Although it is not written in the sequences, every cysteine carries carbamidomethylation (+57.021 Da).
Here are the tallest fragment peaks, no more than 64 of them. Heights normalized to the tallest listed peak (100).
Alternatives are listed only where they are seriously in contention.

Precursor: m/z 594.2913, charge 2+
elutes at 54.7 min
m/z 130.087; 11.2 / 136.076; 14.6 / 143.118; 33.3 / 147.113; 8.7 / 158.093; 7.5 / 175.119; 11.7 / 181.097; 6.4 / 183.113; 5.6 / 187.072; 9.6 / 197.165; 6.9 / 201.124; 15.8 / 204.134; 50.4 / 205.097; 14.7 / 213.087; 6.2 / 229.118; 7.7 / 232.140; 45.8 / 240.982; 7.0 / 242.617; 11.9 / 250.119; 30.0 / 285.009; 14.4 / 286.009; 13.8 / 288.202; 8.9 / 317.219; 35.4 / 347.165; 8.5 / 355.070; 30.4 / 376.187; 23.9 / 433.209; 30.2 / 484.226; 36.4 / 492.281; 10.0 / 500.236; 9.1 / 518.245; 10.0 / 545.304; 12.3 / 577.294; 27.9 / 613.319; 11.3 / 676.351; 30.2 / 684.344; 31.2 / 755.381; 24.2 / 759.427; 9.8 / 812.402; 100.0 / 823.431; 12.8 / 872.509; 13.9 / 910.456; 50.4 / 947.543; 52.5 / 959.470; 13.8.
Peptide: [+27.9949]-SLFGATVHDGR
Confidence in the match: fairly high, 85%
Runners-up: -
Precursor error: -4.2 ppm
Share of listed intensity explained: 39%
From protein: Kelch-like protein 40 (Klhl40, Q9D783)
Taxon: Mus musculus
Measured neutral mass: 1186.568 Da
Identified fragments: 812.40 [y8], 232.14 [y2], 484.23 [y4], 684.34 [y6], 433.21 [b4], 755.38 [y7], 376.19 [b3], 201.12 [a2], 959.47 [y9], 175.12 [y1], 347.17 [y3], 229.12 [b2], 158.09 [y1-17]

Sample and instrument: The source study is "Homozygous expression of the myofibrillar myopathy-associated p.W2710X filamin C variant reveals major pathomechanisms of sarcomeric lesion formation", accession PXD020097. Species sampled: Mus musculus. The proteins underwent trypsin digestion. These spectra were measured on Q Exactive.